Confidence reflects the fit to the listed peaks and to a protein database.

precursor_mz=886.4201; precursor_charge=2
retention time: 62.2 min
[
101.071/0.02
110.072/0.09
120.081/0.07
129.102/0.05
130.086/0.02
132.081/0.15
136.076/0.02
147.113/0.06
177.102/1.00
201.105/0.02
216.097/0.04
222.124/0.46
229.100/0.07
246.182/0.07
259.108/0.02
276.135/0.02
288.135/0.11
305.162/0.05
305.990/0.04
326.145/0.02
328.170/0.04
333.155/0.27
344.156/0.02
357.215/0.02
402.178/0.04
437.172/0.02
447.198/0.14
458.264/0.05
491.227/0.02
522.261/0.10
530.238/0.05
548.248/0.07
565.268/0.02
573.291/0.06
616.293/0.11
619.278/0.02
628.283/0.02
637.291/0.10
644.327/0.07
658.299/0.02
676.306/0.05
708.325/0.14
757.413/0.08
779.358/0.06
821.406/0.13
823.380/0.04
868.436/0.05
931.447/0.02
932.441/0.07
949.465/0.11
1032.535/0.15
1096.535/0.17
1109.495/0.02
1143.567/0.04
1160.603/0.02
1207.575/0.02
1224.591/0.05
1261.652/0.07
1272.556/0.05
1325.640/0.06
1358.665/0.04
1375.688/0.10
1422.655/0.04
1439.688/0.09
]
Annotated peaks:
y1	147.113
y2	246.182
y4	522.261
y5	637.291
y6	708.325
y7	821.406
y8	949.465
y9	1096.535
y10	1224.591
y11	1325.640
y12	1439.688
b2	333.155
b3	447.198
b4	548.248
b5	676.306
b6	823.380
y1-H2O	129.102
y1-NH3	130.086
y3-H2O	357.215
y4-CH4SO	458.264
y5-CH4SO	573.291
y5-H2O	619.278
y6-CH4SO	644.327
y7-CH4SO	757.413
y8-H2O	931.447
y8-NH3	932.441
y9-CH4SO	1032.535
y10-CH4SO	1160.603
y10-NH3	1207.575
y11-CH4SO	1261.652
y12-CH4SO	1375.688
y12-NH3	1422.655
b4-H2O	530.238
b5-H2O	658.299
a1	177.102
a2	305.162
internal NT	216.097
internal QF	276.135
internal QNT-H2O	326.145
internal QNT	344.156
internal NTQF	491.227
Q immonium	101.071
F immonium	120.081
Leading candidate: [+57.0215]-FQNTQFQLADM[+15.9949]EVK [medium]

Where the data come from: Sampled organism(s): Clostridioides difficile 630. Experimental condition: strain: 630; material: spores; extract: total spore proteins, urea 8 M. Digestion enzyme: trypsin. Measured on Q Exactive HF (HCD).